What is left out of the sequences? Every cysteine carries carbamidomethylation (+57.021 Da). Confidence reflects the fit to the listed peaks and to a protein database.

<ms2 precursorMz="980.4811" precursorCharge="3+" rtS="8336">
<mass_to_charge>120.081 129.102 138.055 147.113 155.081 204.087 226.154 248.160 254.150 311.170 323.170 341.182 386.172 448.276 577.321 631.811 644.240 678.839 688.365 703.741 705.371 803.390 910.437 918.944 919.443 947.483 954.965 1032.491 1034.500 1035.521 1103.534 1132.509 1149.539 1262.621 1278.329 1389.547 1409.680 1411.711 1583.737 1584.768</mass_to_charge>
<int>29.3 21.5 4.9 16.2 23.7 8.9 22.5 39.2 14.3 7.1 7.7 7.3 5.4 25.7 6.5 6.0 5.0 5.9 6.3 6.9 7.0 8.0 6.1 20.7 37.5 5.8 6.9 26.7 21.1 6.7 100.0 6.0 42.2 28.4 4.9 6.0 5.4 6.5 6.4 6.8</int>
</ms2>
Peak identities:
120.081 F immonium
129.102 y1-H2O
147.113 y1
155.081 PG internal
226.154 b2
248.160 y2
254.150 PGV internal
341.182 PGVS internal
448.276 y4
577.321 y5
631.811 y11^2
678.839 b13^2
705.371 y6
910.437 y17-NH3^2
918.944 y17^2
919.443 y17^2 iso1
947.483 y8
1032.491 b9
1034.500 y9
1103.534 b10
1132.509 y10-NH3
1149.539 y10
1262.621 y11
1409.680 y12
1583.737 y14
Match: KPSENTDFLAPGVSSFIDSNQQESITK (0.99)
Modified residues: none | Elemental formula: C127H199N33O47 | Error: +0.6 ppm | Intensity explained: 84% | Cleavages seen: 14 of 26 | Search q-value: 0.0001 | Measured neutral mass: 2938.421 Da

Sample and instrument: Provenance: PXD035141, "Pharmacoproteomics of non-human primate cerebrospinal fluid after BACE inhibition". Taxon: Macaca mulatta. The sample: material: cerebrospinal fluid. Protein cleavage by trypsin. How were the spectra acquired? On Q Exactive, using HCD.